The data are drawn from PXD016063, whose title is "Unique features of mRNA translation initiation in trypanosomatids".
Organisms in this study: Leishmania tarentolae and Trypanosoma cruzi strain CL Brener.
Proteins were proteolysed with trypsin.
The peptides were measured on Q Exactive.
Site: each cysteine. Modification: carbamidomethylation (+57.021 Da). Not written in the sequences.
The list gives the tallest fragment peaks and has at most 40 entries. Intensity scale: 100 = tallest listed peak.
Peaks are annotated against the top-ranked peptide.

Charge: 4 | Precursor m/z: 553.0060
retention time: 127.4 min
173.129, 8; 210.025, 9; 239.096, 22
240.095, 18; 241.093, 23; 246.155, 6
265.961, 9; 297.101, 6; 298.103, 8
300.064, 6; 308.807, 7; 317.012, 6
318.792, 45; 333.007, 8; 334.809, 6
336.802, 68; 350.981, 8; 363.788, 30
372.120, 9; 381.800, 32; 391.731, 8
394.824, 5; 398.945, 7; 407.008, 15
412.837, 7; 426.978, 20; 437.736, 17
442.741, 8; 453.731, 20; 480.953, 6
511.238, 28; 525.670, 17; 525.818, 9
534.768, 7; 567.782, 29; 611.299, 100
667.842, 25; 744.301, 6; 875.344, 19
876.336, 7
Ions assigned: 611.299 [y10^2+], 567.782 [y9^2+], 511.238 [y8^2+], 667.842 [y11^2+], 875.344 [b8], 297.101 [b3-H2O], 246.155 [y2], 744.301 [b7]
Putative peptide: GPCKEGDMLSLMETEREAR [0.90]
Mods: only the fixed ones; Theoretical neutral mass: 2207.9973 Da; Mass error: -1.1 ppm; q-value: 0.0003; Measured neutral mass: 2207.995 Da; Order not fixed by the main ion series: G1-D7, M12-E17, A18-R19